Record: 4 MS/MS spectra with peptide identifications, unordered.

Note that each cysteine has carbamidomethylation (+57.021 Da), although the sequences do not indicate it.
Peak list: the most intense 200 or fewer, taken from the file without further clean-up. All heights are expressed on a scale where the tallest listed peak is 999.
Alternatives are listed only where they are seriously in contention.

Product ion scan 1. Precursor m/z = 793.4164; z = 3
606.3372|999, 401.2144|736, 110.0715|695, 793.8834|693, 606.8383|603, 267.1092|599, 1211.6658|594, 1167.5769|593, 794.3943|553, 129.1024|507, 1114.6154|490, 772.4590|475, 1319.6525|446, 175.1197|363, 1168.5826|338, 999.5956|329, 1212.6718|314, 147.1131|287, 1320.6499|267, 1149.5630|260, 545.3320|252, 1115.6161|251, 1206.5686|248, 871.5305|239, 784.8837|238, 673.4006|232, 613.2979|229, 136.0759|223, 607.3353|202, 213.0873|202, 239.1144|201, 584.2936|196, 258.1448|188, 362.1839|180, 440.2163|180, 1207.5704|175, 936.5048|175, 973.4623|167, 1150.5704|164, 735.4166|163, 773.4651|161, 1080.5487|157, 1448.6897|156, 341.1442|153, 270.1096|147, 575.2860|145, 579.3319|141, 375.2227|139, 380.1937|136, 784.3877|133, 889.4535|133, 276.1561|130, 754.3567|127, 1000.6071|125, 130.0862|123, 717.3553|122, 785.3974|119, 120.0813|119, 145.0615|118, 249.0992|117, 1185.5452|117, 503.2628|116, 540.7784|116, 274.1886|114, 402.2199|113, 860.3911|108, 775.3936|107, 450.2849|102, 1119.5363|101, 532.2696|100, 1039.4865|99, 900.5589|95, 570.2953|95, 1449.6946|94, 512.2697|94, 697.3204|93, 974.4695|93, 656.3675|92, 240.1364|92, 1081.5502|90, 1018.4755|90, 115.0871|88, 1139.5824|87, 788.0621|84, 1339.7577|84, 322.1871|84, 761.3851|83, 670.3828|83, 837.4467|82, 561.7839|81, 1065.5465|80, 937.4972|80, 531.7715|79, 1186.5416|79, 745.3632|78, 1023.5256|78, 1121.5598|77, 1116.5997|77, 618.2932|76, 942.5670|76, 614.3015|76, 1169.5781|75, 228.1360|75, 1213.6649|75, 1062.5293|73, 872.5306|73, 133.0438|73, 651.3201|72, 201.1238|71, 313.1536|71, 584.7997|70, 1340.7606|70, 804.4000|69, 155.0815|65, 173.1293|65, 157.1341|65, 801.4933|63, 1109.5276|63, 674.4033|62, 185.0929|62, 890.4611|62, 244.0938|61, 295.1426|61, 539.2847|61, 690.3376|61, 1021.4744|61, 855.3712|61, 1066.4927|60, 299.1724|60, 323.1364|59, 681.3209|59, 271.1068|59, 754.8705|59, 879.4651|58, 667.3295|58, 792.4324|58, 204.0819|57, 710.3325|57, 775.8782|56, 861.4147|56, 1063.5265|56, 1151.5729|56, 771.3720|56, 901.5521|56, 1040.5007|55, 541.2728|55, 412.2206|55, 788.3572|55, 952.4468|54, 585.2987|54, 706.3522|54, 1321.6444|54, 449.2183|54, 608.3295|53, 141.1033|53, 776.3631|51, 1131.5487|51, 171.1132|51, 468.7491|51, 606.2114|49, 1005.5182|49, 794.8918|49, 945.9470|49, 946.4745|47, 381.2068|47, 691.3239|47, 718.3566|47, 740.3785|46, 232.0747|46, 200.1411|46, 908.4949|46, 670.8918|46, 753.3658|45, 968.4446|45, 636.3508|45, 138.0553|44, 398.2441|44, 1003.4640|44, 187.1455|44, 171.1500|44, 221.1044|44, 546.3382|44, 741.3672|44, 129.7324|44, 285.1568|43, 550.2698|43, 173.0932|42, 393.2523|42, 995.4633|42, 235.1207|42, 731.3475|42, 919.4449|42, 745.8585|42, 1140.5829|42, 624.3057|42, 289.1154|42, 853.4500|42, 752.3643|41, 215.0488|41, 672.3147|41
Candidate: KALHEGVGSGSGSPDGAVVQGLVEK (0.99)
Error: +1.5 ppm
Matched intensity: 57%
Residues whose order the peaks leave open: K1-A2, L3-H4, G8-S9, G21-L22
Peak identities:
ion	m/z
imm(H)	110.0715
y1-H2O	129.1024
y1-NH3	130.0862
internal GS	145.0615
y1	147.1131
internal AV	171.1132
internal SP	185.0929
b2	200.1411
internal PD	213.0873
internal VQ	228.1360
internal HE-CO	239.1144
internal DGA	244.0938
internal HE-H2O	249.0992
y2-H2O	258.1448
internal HE	267.1092
internal PDG	270.1096
y2	276.1561
internal VQG	285.1568
internal GSGS	289.1154
internal QGL	299.1724
internal ALH	322.1871
internal PDGA	341.1442
internal LHE-H2O	362.1839
y3	375.2227
internal LHE	380.1937
internal AVVQ	398.2441
internal PDGAV	440.2163
b4	450.2849
b10^2	468.7491
b11-H2O^2	503.2628
b11^2	512.2697
b12-H2O^2	531.7715
b12-NH3^2	532.2696
internal PDGAVV	539.2847
b12^2	540.7784
y5	545.3320
y5+i	546.3382
b13-H2O^2	575.2860
b5	579.3319
b13^2	584.2936
b13^2+i	584.7997
b13^2+2i	585.2987
y12^2	606.3372
y12^2+i	606.8383
y12^2+2i	607.3353
b14-NH3^2	624.3057
b6	636.3508
y6-NH3	656.3675
y6	673.4006
y6+i	674.4033
b15-H2O^2	681.3209
b15^2	690.3376
b16-NH3^2	710.3325
b7	735.4166
b17-H2O^2	745.3632
b17-H2O^2+i	745.8585
b17^2	754.3567
y7	772.4590
y7+i	773.4651
y8	871.5305
y8+i	872.5306
b9	879.4651
a10	908.4949
b10	936.5048
y9	942.5670
y10	999.5956
y10+i	1000.6071
b11-H2O	1005.5182
b11	1023.5256
b12-H2O	1062.5293
b12-H2O+i	1063.5265
b12	1080.5487
b12+i	1081.5502
y11	1114.6154
y11+i	1115.6161
a13	1139.5824
a13+i	1140.5829
b13-H2O	1149.5630
b13-H2O+i	1150.5704
b13-H2O+2i	1151.5729
b13	1167.5769
b13+i	1168.5826
b13+2i	1169.5781
y12	1211.6658
y12+i	1212.6718
y12+2i	1213.6649

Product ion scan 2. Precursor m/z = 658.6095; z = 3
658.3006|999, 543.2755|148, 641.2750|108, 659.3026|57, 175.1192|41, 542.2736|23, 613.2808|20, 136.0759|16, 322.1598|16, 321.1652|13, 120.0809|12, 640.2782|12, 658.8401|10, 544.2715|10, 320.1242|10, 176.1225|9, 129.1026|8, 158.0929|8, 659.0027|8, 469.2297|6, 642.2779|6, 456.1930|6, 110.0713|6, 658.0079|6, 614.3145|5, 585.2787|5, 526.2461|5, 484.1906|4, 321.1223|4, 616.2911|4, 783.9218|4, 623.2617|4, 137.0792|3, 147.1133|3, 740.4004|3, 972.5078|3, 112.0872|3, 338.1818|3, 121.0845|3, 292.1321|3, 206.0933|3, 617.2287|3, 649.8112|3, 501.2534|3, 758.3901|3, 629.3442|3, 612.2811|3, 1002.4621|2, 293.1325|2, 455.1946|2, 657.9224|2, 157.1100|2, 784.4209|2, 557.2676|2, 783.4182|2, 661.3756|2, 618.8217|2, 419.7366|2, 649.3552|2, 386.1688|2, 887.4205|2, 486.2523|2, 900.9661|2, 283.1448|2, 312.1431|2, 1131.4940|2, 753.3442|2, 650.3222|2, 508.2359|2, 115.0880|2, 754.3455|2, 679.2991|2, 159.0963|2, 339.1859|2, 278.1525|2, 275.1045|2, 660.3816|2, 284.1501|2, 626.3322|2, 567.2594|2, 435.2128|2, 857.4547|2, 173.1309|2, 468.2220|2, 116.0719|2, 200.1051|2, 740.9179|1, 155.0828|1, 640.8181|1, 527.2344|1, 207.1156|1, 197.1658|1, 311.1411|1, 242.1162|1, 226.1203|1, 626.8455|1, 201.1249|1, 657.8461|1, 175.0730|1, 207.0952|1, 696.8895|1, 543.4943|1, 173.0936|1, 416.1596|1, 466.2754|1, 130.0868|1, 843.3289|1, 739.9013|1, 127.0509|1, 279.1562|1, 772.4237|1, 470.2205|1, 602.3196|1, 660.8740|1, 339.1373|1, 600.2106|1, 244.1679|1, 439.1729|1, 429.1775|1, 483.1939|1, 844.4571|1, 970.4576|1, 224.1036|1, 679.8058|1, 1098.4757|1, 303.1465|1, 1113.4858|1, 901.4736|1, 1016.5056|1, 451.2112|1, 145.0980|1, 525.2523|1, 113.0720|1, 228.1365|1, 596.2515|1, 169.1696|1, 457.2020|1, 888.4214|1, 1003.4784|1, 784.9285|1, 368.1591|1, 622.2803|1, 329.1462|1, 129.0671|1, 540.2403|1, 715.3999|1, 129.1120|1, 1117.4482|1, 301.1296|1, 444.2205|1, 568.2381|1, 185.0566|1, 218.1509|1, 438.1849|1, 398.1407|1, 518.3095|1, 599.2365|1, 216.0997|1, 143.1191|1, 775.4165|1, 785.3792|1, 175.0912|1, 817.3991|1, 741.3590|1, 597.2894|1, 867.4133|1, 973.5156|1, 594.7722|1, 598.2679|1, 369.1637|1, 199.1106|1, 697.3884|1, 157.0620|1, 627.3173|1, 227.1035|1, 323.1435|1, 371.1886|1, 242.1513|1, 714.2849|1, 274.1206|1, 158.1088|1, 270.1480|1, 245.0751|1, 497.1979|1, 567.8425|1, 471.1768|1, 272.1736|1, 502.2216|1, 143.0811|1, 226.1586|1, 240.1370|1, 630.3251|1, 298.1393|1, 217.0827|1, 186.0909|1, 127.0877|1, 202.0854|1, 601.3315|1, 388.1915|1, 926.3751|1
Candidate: SNHYDPEEDEEYYRK (0.90)
Error: -0.4 ppm
Matched intensity: 4%
Residues whose order the peaks leave open: S1-N2, Y4-D5, Y13-R14
Peak identities:
ion	m/z
imm(H)	110.0713
imm(R-NH3)	112.0872
y1-H2O	129.1026
y1-NH3	130.0868
imm(Y)	136.0759
imm(Y)+i	137.0792
y1	147.1133
b2-NH3	185.0566
b2	202.0854
a3	311.1411
b3	339.1373
y5-NH3^2	371.1886
y6-H2O^2	435.2128
y6^2	444.2205
y3	466.2754
b4-H2O	484.1906
b5-NH3	600.2106
b5	617.2287
y4	629.3442
y10^2	679.2991
y10^2+i	679.8058
b6	714.2849
y5-NH3	741.3590
y5	758.3901
b7	843.3289
y6	887.4205
y6+i	888.4214
y7	1002.4621
y8-H2O	1113.4858
y8	1131.4940

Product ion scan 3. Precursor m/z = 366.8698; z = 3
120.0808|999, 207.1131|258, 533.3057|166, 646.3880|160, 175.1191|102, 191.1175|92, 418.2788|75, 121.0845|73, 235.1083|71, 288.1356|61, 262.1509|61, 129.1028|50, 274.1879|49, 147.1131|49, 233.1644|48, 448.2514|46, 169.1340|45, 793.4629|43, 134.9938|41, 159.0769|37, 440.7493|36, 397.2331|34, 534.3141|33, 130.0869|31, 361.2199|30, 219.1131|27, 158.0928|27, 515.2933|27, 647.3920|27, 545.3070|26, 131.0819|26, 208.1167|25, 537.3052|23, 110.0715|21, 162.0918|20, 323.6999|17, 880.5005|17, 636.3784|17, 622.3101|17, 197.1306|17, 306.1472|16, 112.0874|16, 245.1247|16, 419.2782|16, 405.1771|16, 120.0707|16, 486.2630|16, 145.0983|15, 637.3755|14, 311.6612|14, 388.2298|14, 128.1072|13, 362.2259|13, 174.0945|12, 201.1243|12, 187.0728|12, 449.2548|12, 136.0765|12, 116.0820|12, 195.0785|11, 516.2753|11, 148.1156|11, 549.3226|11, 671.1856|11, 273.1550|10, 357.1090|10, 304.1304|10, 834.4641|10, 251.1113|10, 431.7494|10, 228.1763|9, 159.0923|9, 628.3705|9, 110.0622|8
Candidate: AFSFSSALIR (0.90)
Error: +0.6 ppm
Matched intensity: 64%
Residues whose order the peaks leave open: A1-F2, S5-I9
Peak identities:
ion	m/z
imm(R-NH3)	112.0874
imm(F)	120.0808
imm(F)+i	121.0845
internal SA-CO	131.0819
y1-NH3	158.0928
internal SA	159.0769
y1	175.1191
a2	191.1175
internal FS-CO	207.1131
internal FS-CO+i	208.1167
b2	219.1131
internal FS	235.1083
b3-H2O	288.1356
b3	306.1472
y6^2	323.6999
y7-H2O^2	388.2298
y7^2	397.2331
y8-H2O^2	431.7494
y8^2	440.7493
y6-H2O	628.3705
y6	646.3880
y6+i	647.3920
y7	793.4629
y8	880.5005

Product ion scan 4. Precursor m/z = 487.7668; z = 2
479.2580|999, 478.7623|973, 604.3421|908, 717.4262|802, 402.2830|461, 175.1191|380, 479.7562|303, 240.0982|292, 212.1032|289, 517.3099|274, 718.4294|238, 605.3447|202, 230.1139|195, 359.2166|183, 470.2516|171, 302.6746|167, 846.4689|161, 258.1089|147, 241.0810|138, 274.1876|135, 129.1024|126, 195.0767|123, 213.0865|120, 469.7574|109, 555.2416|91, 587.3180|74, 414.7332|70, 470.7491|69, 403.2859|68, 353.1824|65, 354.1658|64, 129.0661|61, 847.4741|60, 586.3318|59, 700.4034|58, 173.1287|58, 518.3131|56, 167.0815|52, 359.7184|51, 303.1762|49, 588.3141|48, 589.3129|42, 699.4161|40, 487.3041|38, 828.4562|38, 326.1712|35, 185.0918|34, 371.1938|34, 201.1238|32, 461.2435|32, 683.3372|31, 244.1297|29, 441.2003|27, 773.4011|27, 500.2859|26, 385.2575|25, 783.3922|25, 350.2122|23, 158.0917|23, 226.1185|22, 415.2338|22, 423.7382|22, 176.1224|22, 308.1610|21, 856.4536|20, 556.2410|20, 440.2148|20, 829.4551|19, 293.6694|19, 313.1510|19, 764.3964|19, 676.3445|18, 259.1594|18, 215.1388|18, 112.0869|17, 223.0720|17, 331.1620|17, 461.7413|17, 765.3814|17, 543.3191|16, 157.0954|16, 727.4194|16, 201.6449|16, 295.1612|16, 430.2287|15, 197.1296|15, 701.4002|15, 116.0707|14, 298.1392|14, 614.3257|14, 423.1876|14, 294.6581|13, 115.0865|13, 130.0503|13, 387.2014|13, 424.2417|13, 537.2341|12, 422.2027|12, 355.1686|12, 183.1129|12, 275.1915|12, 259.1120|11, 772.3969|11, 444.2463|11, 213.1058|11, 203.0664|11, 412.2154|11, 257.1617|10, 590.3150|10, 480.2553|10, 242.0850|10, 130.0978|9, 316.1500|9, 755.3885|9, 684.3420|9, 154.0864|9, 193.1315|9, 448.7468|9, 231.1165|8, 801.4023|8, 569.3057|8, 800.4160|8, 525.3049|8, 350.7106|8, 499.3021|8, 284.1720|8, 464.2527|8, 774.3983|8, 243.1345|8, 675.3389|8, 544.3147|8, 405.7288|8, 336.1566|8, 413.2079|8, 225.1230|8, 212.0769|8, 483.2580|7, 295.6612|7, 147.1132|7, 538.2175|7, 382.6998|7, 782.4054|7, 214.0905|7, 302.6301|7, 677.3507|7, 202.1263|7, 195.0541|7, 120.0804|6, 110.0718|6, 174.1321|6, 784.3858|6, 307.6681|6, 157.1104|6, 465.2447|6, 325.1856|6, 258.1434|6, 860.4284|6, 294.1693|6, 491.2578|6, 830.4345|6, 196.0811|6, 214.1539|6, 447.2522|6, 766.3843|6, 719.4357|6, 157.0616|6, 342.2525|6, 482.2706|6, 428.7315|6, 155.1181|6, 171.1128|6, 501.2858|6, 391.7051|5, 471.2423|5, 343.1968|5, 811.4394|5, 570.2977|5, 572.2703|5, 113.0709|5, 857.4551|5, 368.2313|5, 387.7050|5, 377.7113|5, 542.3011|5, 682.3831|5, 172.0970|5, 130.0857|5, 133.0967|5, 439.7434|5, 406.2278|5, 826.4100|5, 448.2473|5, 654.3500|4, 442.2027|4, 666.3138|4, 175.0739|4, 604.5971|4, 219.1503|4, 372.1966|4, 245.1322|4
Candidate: QELSDKVR (0.99)
Error: -0.2 ppm
Matched intensity: 80%
Residues whose order the peaks leave open: none
Peak identities:
ion	m/z
imm(R-NH3)	112.0869
y1-H2O	157.1104
y1-NH3	158.0917
internal LS-CO	173.1287
internal LS-CO+i	174.1321
y1	175.1191
y1+i	176.1224
internal LS-H2O	183.1129
internal LS	201.1238
internal LS+i	202.1263
internal SD	203.0664
internal EL-CO	215.1388
internal EL-H2O	225.1230
a2	230.1139
a2+i	231.1165
b2-H2O	240.0982
b2-NH3	241.0810
b2-NH3+i	242.0850
internal EL	243.1345
internal DK	244.1297
internal DK+i	245.1322
y2-NH3	257.1617
b2	258.1089
b2+i	259.1120
y4^2	259.1594
y2	274.1876
y2+i	275.1915
y5-H2O^2	293.6694
y5-H2O^2+i	294.1693
internal LSD-H2O	298.1392
y5^2	302.6746
y5^2+i	303.1762
internal SDK-H2O	313.1510
internal LSD	316.1500
internal SDK	331.1620
a3	343.1968
y6-H2O^2	350.2122
y6-H2O^2+i	350.7106
b3-H2O	353.1824
b3-NH3	354.1658
b3-NH3+i	355.1686
y6^2	359.2166
y6^2+i	359.7184
b3	371.1938
b3+i	372.1966
y3-NH3	385.2575
b7-H2O^2	391.7051
y3	402.2830
y3+i	403.2859
y7-H2O^2	414.7332
y7-H2O^2+i	415.2338
y7^2	423.7382
y7^2+i	424.2417
internal SDKV	430.2287
b4-H2O	440.2148
b4-NH3	441.2003
b4-NH3+i	442.2027
internal LSDK	444.2463
p-H2O^2	478.7623
p-NH3^2	479.2580
p-NH3^2+i	479.7562
p-NH3^2+2i	480.2553
y4-H2O	499.3021
y4-NH3	500.2859
y4-NH3+i	501.2858
y4	517.3099
y4+i	518.3131
b5-H2O	555.2416
b5-H2O+i	556.2410
y5-H2O	586.3318
y5-NH3	587.3180
y5	604.3421
y5+i	605.3447
b6-H2O	683.3372
b6-H2O+i	684.3420
y6-H2O	699.4161
y6-NH3	700.4034
y6-NH3+i	701.4002
y6	717.4262
y6+i	718.4294
y6+2i	719.4357
b7-H2O	782.4054
b7-NH3	783.3922
b7	800.4160
y7-H2O	828.4562
y7-H2O+i	829.4551
y7	846.4689
y7+i	847.4741

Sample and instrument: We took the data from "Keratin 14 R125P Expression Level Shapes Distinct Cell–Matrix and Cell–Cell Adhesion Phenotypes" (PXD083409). Sample: Homo sapiens. For digestion, trypsin was used. Data acquired on Q Exactive HF.